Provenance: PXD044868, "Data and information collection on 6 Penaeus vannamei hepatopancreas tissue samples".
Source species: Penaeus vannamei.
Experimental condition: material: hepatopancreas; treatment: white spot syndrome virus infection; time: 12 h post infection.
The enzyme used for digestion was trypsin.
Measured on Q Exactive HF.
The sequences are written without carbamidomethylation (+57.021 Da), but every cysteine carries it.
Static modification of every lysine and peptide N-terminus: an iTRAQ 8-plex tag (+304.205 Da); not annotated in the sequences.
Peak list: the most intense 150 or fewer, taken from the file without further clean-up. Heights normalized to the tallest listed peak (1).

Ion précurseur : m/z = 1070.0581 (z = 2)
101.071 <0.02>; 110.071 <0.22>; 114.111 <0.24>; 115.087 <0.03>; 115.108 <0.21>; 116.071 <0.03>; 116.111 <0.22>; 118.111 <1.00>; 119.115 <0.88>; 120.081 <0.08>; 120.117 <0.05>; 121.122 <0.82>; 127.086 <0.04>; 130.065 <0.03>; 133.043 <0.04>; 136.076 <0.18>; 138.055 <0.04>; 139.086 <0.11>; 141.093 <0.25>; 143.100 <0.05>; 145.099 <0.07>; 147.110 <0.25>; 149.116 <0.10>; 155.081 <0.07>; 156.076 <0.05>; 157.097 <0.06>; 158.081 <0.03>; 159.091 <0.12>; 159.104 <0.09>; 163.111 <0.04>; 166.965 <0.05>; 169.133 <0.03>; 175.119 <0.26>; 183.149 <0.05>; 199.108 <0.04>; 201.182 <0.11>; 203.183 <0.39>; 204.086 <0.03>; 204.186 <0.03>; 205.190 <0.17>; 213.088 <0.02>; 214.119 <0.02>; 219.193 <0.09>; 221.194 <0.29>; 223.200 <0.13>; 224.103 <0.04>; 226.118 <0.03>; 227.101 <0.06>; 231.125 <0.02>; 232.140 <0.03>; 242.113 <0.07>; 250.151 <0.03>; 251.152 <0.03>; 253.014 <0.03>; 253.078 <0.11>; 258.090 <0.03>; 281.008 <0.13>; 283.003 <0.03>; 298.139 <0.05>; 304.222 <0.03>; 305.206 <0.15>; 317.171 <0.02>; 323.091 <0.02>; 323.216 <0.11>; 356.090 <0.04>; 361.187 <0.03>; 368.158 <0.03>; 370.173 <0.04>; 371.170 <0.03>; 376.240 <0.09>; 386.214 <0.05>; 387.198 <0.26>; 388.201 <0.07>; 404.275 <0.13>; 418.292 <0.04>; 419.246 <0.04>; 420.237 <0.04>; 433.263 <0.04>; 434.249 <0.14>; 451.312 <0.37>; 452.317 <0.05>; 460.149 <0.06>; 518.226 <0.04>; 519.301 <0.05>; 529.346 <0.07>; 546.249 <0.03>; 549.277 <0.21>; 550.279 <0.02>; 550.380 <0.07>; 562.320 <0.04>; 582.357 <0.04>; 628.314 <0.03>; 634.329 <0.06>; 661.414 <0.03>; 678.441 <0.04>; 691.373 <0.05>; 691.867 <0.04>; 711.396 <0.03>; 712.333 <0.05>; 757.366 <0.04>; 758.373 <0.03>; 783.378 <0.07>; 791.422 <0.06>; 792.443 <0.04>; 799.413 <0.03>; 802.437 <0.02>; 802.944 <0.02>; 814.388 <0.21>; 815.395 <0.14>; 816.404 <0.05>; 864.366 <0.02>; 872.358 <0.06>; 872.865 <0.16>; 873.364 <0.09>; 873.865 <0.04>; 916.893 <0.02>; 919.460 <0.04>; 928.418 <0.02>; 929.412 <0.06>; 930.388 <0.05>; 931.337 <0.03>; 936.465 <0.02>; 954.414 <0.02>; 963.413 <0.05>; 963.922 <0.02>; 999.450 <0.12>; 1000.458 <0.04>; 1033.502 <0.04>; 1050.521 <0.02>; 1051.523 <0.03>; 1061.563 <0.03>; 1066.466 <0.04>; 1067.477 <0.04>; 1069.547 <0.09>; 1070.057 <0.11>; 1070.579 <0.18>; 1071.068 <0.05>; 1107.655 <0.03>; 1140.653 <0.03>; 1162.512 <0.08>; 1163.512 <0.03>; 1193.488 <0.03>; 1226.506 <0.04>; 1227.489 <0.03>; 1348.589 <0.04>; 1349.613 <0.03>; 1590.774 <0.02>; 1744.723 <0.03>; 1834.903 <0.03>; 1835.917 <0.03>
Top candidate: EDYATDYWLQVK
Conf.: 0.99
Chemical formula: C85[13C]14H147N21[15N]2O29
Theoretical neutral mass: 2138.1145 Da
Explained intensity: 40%
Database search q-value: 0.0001
Protein match: lysozyme (C7M84_005192, Q20AT0)
Protein positions: 116-127
Taxon: Penaeus vannamei
Cleavage: one end was not made by the enzyme
Residues the ladder does not order: T5-D6
Assigned peaks: 451.312 = y(1), 550.380 = y(2), 678.441 = y(3), 1140.653 = y(6), 434.249 = b(1), 549.277 = b(2), 712.333 = b(3), 783.378 = b(4), 999.450 = b(6), 1162.512 = b(7), 1348.589 = b(8), 661.414 = y(3)-NH3, 562.320 = y(6)-NH3++, 1070.057 = prec++, 101.071 = imm Q, 136.076 = imm Y, 159.091 = imm W, 114.111 = tag reporter, 115.108 = tag reporter, 116.111 = tag reporter, 118.111 = tag reporter, 119.115 = tag reporter, 120.117 = tag reporter, 121.122 = tag reporter, 452.317 = y(1) 13C, 550.279 = b(2) 13C, 1000.458 = b(6) 13C, 1163.512 = b(7) 13C